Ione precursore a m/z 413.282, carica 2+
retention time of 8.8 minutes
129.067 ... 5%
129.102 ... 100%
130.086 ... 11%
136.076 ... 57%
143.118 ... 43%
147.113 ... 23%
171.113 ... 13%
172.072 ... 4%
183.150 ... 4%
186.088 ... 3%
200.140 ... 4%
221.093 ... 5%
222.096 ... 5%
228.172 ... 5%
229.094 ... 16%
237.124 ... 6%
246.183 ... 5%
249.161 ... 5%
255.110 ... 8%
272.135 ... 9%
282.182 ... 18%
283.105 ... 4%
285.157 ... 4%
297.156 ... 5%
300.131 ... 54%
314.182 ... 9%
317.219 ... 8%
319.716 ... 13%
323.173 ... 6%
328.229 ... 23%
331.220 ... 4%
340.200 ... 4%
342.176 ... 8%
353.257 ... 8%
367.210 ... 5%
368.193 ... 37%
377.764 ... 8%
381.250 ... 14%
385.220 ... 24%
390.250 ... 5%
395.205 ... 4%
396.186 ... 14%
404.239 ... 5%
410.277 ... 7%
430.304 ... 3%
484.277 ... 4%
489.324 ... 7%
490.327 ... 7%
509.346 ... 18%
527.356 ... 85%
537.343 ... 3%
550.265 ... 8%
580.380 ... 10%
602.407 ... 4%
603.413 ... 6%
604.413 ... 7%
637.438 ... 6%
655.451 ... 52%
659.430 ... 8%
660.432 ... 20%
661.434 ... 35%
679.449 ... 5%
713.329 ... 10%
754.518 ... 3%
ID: AVKPIAVK
Assignment confidence: very strong, 99%
Modified residues: none
Formula: C39H72N10O9
Theoretical neutral mass: 824.5484 Da
Cleavages seen: 7 of 7
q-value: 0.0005
Source protein: Dihydroorotate dehydrogenase (pyrD, Q6M033)
Protein positions: 220-227
Order not shown by the fragments: none
Ion assignments: y1-H2O at 129.102, y1-NH3 at 130.086, a2 at 143.118, y1 at 147.113, b2 at 171.113, y2-H2O at 228.172, y2 at 246.183, b3-NH3 at 282.182, y3 at 317.219, y6-NH3++ at 319.716, y6++ at 328.229, b7-H2O++ at 331.220, y7++ at 377.764, internal PIAV at 381.250, internal KPIA at 410.277, y4 at 430.304, b5 at 509.346, y5 at 527.356, b6 at 580.380, y6 at 655.451, b7-H2O at 661.434, b7 at 679.449, y7 at 754.518

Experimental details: Organisms in this study: Nitratidesulfovibrio vulgaris str. Hildenborough and Methanococcus maripaludis S2. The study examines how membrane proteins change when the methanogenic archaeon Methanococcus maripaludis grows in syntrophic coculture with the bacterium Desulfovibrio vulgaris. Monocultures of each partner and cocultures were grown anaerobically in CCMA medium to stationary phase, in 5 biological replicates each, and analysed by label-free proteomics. Conditions of this sample: treatment: monoculture; material: whole cells; medium: CCMA medium, anaerobic, 37 °C; time: stationary phase. Digestion was done with trypsin. Note that the data were acquired on Orbitrap Exploris 480 with HCD fragmentation.